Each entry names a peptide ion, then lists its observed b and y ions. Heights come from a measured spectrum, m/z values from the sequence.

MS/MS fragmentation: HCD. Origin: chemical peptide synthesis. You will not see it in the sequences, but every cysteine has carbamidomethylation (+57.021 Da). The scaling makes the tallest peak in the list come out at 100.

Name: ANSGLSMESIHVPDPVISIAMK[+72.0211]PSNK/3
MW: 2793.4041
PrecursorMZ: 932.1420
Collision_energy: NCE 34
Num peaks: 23
147.113 13 y(1)
186.087 22 b(2)
261.156 11 y(2)
273.119 8 b(3)
330.141 6 b(4)
348.188 6 y(3)
443.225 6 b(5)
445.241 100 y(4)
645.357 24 y(5)
768.362 3 b(15)(2+)
776.397 20 y(6)
817.896 4 b(16)(2+)
847.434 50 y(7)
902.985 4 y(16)(2+)
960.518 10 y(8)
1047.550 38 y(9)
1127.515 10 b(11)
1160.634 21 y(10)
1226.583 16 b(12)
1356.755 12 y(12)
1438.663 9 b(14)
1568.835 25 y(14)
1667.904 3 y(15)

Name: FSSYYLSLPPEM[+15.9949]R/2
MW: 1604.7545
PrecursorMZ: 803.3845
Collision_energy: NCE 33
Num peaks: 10
175.119 67 y(1)
235.108 15 b(2)
322.154 7 y(2)
548.250 8 y(4)
645.302 100 y(5)
758.387 14 y(6)
845.419 37 y(7)
958.503 18 y(8)
1058.519 9 b(9)
1121.566 28 y(9)

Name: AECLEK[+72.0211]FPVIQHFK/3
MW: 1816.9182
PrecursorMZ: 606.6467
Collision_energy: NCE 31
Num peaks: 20
147.113 26 y(1)
201.087 42 b(2)
216.124 4 y(3)(2+)
294.181 12 y(2)
336.695 2 y(5)(2+)
386.229 8 y(6)(2+)
431.240 37 y(3)
434.756 33 y(7)(2+)
508.290 7 y(8)(2+)
559.299 66 y(4)
608.348 4 y(9)(2+)
672.383 50 y(5)
672.869 3 y(10)(2+)
729.411 5 y(11)(2+)
771.451 13 y(6)
868.504 100 y(7)
873.948 1 y(13)(2+)
1015.572 22 y(8)
1215.688 5 y(9)
1344.731 3 y(10)

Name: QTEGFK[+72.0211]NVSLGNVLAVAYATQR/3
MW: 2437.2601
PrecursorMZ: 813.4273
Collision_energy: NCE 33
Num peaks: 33
175.119 17 y(1)
230.114 10 b(2)
303.178 5 y(2)
359.156 2 b(3)
382.185 3 b(6)(2+)
404.225 17 y(3)
416.178 2 b(4)
439.206 3 b(7)(2+)
475.262 21 y(4)
488.740 4 b(8)(2+)
532.256 4 b(9)(2+)
563.246 7 b(5)
617.309 6 b(11)(2+)
638.326 57 y(5)
674.331 2 b(12)(2+)
709.363 77 y(6)
723.865 21 b(13)(2+)
763.362 9 b(6)
808.431 70 y(7)
877.405 8 b(7)
879.468 100 y(8)
976.473 16 b(8)
992.552 93 y(9)
1063.505 8 b(9)
1091.621 9 y(10)
1176.589 4 b(10)
1205.664 6 y(11)
1233.611 4 b(11)
1262.685 13 y(12)
1347.654 11 b(12)
1375.769 2 y(13)
1446.722 4 b(13)
1462.801 6 y(14)

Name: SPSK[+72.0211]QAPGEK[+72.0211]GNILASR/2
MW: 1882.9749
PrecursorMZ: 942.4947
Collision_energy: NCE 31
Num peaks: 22
175.119 42 y(1)
185.092 24 b(2)
262.151 15 y(2)
272.124 12 b(3)
333.188 22 y(3)
446.272 16 y(4)
472.240 29 b(4)
559.356 2 y(5)
600.299 38 b(5)
607.330 12 y(11)(2+)
642.849 3 y(12)(2+)
671.336 48 b(6)
673.399 3 y(6)
730.421 12 y(7)
930.537 3 y(8)
1059.579 5 y(9)
1116.601 4 y(10)
1213.654 100 y(11)
1284.691 61 y(12)
1412.749 1 y(13)
1612.865 1 y(14)
1699.897 2 y(15)

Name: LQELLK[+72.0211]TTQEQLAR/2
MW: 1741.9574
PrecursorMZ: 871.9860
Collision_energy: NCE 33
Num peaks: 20
175.119 13 y(1)
242.150 47 b(2)
246.156 9 y(2)
359.240 6 y(3)
371.193 56 b(3)
484.277 22 b(4)
487.299 12 y(4)
573.809 2 y(9)(2+)
597.361 4 b(5)
616.341 12 y(5)
630.351 1 y(10)(2+)
744.400 14 y(6)
797.477 2 b(6)
845.448 39 y(7)
898.524 1 b(7)
946.495 99 y(8)
1146.611 100 y(9)
1259.695 66 y(10)
1372.779 29 y(11)
1501.822 38 y(12)

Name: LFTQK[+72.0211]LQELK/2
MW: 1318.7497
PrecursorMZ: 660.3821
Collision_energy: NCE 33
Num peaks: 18
147.113 42 y(1)
260.197 37 y(2)
261.160 41 b(2)
362.207 6 b(3)
389.239 14 y(3)
402.237 2 b(6)(2+)
479.782 5 y(7)(2+)
490.266 3 b(4)
517.298 26 y(4)
530.306 8 y(8)(2+)
603.840 2 y(9)(2+)
630.382 53 y(5)
690.382 6 b(5)
803.466 2 b(6)
830.498 70 y(6)
958.557 29 y(7)
1059.604 100 y(8)
1206.673 17 y(9)

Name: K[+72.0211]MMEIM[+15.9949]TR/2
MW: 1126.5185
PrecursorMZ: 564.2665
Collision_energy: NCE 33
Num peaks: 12
175.119 21 y(1)
276.167 8 y(2)
332.164 27 b(2)
333.168 4 y(5)(2+)
423.202 11 y(3)
463.204 13 b(3)
464.208 5 y(7)(2+)
536.286 20 y(4)
592.247 2 b(4)
665.329 28 y(5)
796.369 100 y(6)
927.410 36 y(7)

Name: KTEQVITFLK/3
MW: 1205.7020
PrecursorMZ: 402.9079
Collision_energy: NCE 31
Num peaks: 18
147.113 32 y(1)
204.136 2 y(3)(2+)
230.150 8 b(2)
244.129 6 b(4)(2+)
254.660 4 y(4)(2+)
260.197 29 y(2)
311.202 5 y(5)(2+)
359.193 9 b(3)
360.736 1 y(6)(2+)
400.729 1 b(7)(2+)
407.265 16 y(3)
487.251 23 b(4)
508.313 100 y(4)
586.320 53 b(5)
621.397 55 y(5)
699.404 3 b(6)
720.465 3 y(6)
947.520 1 b(8)

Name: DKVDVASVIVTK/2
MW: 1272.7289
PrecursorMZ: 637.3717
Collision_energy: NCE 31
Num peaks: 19
147.113 100 y(1)
244.129 78 b(2)
248.160 42 y(2)
314.669 5 b(6)(2+)
343.198 61 b(3)
347.229 41 y(3)
458.225 27 b(4)
460.313 15 y(4)
466.277 2 y(9)(2+)
557.293 41 b(5)
579.858 5 y(11)(2+)
628.330 12 b(6)
717.451 60 y(7)
814.430 17 b(8)
816.519 25 y(8)
927.515 5 b(9)
931.546 76 y(9)
1026.583 25 b(10)
1030.614 27 y(10)

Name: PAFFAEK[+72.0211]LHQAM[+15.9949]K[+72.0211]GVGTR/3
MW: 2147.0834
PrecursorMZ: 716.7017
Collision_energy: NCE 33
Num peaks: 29
169.097 100 b(2)
175.119 9 y(1)
276.167 2 y(2)
316.166 42 b(3)
333.188 15 y(3)
432.257 3 y(4)
463.234 6 b(4)
489.278 18 y(5)
534.271 3 b(5)
586.796 19 y(10)(2+)
621.319 1 b(10)(2+)
643.338 8 y(11)(2+)
663.314 2 b(6)
689.394 12 y(6)
743.396 12 y(12)(2+)
807.917 14 y(13)(2+)
836.429 9 y(7)
843.436 39 y(14)(2+)
863.430 4 b(7)
907.467 20 y(8)
908.459 12 b(15)(2+)
916.970 35 y(15)(2+)
990.504 40 y(16)(2+)
1026.023 22 y(17)(2+)
1035.525 23 y(9)
1172.584 27 y(10)
1285.668 12 y(11)
1485.784 3 y(12)
1685.864 1 y(14)

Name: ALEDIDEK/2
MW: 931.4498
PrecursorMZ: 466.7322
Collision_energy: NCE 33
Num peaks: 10
147.113 100 y(1)
185.128 41 b(2)
276.155 66 y(2)
391.182 49 y(3)
429.198 7 b(4)
431.214 5 y(7)(2+)
504.266 36 y(4)
619.293 45 y(5)
748.336 98 y(6)
861.420 11 y(7)